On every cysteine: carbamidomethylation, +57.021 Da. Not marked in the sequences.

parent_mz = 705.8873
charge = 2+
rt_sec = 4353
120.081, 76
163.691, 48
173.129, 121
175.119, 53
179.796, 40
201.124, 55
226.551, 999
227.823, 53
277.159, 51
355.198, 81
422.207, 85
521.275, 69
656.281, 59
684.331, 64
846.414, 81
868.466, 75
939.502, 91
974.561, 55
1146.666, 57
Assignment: SITAVALAYVM(+15.99)QK [confident, 98%]
Modifications: oxidation on M11
Elemental formula: C63H107N15O19S
Calculated mass: 1409.7588 Da
Precursor error: +0.9 ppm
Bonds covered: 6 of 12
Peak identities: a_2 = 173.129, b_2 = 201.124, b_4-H2O = 355.198, y_3 = 422.207, y_4 = 521.275, y_5 = 684.331, y_7 = 868.466, y_8 = 939.502

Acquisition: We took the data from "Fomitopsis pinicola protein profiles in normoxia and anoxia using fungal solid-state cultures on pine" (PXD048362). Taxonomy: Fomitopsis pinicola. Digestion was done with trypsin. MS instrument: Orbitrap Exploris 480.